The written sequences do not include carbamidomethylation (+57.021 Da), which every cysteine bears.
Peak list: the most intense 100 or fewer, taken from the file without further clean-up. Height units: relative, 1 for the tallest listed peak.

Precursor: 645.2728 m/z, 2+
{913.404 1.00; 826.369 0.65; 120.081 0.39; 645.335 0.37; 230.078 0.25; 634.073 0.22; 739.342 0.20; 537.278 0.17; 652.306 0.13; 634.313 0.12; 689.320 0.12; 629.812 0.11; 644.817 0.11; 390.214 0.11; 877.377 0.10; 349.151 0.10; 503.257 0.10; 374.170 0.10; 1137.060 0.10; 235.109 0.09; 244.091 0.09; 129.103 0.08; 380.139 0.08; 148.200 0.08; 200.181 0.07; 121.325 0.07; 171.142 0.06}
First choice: GGDFSSSDFQSR
Assignment confidence: very strong
Calculated monoisotopic mass: 1288.5320 Da | Precursor error: -0.7 ppm | Matched intensity: 59% | Bonds covered: 7 of 11 | Species: Homo sapiens | Order not shown by the fragments: G1-D3, Q10-R12
Assignments: imm. F (120.081); b3 (230.078); internal FS (235.109); y3 (390.214); y4 (537.278); y5 (652.306); y6 (739.342); y7 (826.369); y8 (913.404)

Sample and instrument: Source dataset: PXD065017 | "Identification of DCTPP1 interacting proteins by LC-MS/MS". Species sampled: Homo sapiens. Anti-HA immunoprecipitation from cell lysates with Dynabeads A, SDS-PAGE, in-gel reduction, alkylation and trypsin digestion, C18 StageTip cleanup; nanoLC-MS/MS on Orbitrap, data-dependent HCD, label-free quantification with MaxQuant. The sample: strain: HTR-8/SVneo; material: cell lysate; treatment: anti-HA immunoprecipitation; extract: anti-HA immunoprecipitate, in-gel tryptic digest. Enzymatic digestion was performed using trypsin. Instrument of acquisition: Orbitrap Eclipse. Note that fragments of known charge are reported as if singly charged.